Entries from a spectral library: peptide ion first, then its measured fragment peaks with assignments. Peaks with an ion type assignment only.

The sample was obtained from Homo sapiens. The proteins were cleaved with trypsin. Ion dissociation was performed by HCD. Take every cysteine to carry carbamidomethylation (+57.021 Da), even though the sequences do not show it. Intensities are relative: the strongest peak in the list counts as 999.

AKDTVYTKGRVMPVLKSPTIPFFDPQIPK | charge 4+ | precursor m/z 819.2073
226.119 120 int(PQ)
226.154 47 y2-H2O
244.166 408 y2
245.129 106 int(PF)
315.167 81 b3
339.203 131 int(PQI)
357.251 45 y3
507.225 212 int(PFFD)
515.284 72 b5
544.794 376 y9^2
582.362 557 y5
675.866 89 b12^2
685.722 43 y18^3
686.056 71 y18^3 isotope
691.729 51 b19^3
697.392 70 y6
700.388 38 y12^2
729.418 119 b20^3
773.925 70 b14^2
830.471 159 b15^2
844.457 199 y7
894.516 130 b16^2
898.160 89 b24^3
898.491 160 b24^3 isotope
920.520 80 y24^3
929.023 49 b17-H2O^2
938.031 134 b17^2
974.503 63 y8-NH3
991.525 133 y8
1025.567 45 y27^3
1037.089 42 b19^2
1084.622 67 b20-H2O^2
1088.580 999 y9
1093.625 290 b20^2
1201.665 48 y10
1346.739 84 b24^2
1350.722 84 b12
1399.765 82 y12
1486.803 43 y13
1659.936 41 b15
Est. probability: 0.99